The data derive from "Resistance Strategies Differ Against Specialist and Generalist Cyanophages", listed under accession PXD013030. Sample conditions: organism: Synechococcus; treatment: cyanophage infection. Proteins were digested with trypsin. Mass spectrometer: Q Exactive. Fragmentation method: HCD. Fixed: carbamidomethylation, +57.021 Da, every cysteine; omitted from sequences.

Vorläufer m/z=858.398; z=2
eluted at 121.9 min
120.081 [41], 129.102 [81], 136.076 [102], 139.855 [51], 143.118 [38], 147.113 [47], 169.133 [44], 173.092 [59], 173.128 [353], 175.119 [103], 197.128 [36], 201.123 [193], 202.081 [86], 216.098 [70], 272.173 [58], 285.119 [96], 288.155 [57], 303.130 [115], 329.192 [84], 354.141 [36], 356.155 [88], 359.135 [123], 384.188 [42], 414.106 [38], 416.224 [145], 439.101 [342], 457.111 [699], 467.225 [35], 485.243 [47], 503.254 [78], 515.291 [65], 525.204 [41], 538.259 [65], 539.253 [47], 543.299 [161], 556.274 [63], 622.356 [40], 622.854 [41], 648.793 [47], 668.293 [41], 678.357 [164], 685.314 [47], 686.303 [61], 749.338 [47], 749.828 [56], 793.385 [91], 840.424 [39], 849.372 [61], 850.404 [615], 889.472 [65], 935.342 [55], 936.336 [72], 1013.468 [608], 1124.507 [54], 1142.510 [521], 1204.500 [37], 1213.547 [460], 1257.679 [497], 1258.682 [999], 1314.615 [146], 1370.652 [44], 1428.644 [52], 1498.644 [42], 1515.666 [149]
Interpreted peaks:
y1: 175.119
y2: 272.173
y3: 329.192
y4: 416.224
y5: 515.291
y6: 678.357
y7: 793.385
y8: 850.404
y9: 1013.468
y10: 1142.510
y11: 1213.547
y13: 1428.644
y14: 1515.666
b2: 201.123
b3: 288.155
y10-H2O: 1124.507
y12-H2O^2: 648.793
y14-NH3: 1498.644
y14-H2O^2: 749.338
y14-NH3^2: 749.828
b4-H2O: 384.188
b6-H2O: 556.274
b7-H2O: 685.314
b7-NH3: 686.303
b8-NH3: 849.372
a2: 173.128
internal TA: 173.092
internal SN: 202.081
internal NT: 216.098
internal SNT-H2O: 285.119
internal SNT: 303.130
immonium Y: 136.076
Potential peptides:
* SISNTAEYGDYVSGPR, probability 99%
Modifications: none; Theoretical neutral mass: 1714.7798 Da; Share of listed intensity explained: 53%; Cleavages seen: 13 of 15; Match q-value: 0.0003; Cleavage: one end was not made by the enzyme